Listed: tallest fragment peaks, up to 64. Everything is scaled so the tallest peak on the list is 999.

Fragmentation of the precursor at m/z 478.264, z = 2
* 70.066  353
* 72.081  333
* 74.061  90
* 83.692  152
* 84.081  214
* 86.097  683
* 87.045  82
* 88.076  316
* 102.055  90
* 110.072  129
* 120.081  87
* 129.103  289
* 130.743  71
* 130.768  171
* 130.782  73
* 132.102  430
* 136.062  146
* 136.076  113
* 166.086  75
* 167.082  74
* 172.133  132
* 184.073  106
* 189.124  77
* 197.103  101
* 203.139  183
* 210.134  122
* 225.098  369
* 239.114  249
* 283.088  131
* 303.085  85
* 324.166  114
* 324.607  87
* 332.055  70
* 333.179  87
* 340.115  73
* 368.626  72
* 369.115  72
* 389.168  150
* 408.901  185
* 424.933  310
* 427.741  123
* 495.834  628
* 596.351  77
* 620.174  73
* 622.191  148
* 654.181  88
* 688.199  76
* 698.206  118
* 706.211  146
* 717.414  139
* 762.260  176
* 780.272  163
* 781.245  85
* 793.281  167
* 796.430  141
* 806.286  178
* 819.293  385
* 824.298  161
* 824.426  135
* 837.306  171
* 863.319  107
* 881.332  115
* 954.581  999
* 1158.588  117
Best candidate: THSKAVEAL [98%]
Formula: C41H70N12O14; Monoisotopic mass: 954.5134 Da; Intensity explained: 26%; Neutral mass: 954.513 Da; Residues the ladder does not order: S3-E7
Assigned peaks:
ion	m/z
y1 +L	132.102
y2 +A	203.139
y7	717.414
y8++ +H	427.741
b2 +TH	239.114
b8	824.426
a1	74.061
a8	796.430
imm. V	72.081
imm. K-NH3	84.081
imm. L/I	86.097
imm. E	102.055
imm. H	110.072

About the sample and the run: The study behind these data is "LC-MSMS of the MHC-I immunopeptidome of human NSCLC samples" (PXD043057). Sample source (organism): Homo sapiens. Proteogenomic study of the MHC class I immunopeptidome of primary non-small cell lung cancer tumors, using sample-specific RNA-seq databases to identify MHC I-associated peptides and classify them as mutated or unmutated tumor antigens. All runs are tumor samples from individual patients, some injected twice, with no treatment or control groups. Experimental condition: material: lung tumor tissue; clinical group: non-small cell lung carcinoma; extract: MHC class I immunoprecipitation (W6/32), eluted peptides. No enzymatic digestion preceded the measurement of these peptides. Mass spectrometer: orbitrap.